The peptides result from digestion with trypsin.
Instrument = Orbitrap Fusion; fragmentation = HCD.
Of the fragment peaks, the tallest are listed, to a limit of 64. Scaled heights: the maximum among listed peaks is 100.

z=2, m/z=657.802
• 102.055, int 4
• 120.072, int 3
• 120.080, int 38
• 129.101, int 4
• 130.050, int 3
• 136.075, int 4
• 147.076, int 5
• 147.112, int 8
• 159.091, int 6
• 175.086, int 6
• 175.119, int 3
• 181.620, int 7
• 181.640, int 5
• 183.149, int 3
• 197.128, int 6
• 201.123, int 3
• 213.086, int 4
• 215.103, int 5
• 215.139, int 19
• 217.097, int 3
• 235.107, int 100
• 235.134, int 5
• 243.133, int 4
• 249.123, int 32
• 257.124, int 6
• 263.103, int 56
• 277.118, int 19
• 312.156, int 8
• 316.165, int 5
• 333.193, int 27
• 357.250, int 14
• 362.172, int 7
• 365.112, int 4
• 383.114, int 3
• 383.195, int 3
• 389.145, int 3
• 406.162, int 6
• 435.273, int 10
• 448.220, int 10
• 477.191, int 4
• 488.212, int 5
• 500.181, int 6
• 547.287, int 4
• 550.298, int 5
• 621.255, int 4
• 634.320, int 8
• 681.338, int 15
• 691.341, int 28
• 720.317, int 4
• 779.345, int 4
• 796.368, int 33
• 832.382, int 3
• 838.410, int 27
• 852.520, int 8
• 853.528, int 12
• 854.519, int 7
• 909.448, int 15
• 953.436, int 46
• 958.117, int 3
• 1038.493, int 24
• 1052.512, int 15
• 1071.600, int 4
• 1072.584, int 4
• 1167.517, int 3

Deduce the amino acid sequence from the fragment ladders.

The uncharged mass of the precursor at m/z 657.802 (2+) is 1313.589 Da.

y ions: C-terminus first, starting mass water plus a proton (19.018):
y1 147.112: +128.094 = K
y2 333.193: +186.081 = W
y3 448.220: +115.027 = D
y4 547.287: +99.067 = V
y5 634.320: +87.033 = S
y6 691.341: +57.021 = G
y7 838.410: +147.069 = F
y8 953.436: +115.026 = D
y9 1052.512: +99.076 = V
The whole peptide (MH+) lies 262.08 above the last y ion, matching a gap that may be D + F, or M + M (this step gives no order)

b series, read from the N-terminus, beginning at a proton (1.007):
b2 263.103: +262.096 = a gap that may be D + F, or M + M (this step gives no order)
b3 362.172: +99.069 = V

From these steps alone: [262.096 Da]VDFGSVDWK.

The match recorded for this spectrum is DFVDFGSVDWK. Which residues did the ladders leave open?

DF weighs 262.095, for the gap of 262.096.
Peptide mass: 1313.593 Da (calculated).

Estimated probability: 99%
Interpreted peaks: F immonium = 120.080, y1-H2O = 129.101, y1 = 147.112, W immonium = 159.091, VD internal = 215.103, a2 = 235.107, b2 = 263.103, y2-NH3 = 316.165, y2 = 333.193, b3 = 362.172, y3 = 448.220, SVDW internal = 488.212, y4 = 547.287, y5 = 634.320, y6 = 691.341, y7 = 838.410, y8 = 953.436, y9 = 1052.512
Looks chimeric with: FEELNMDLFR, 2+, precursor 657.31. Ions: y1 = 175.119, b2 = 277.118, b3 = 406.162, y3 = 435.273, y4 = 550.298, y5 = 681.338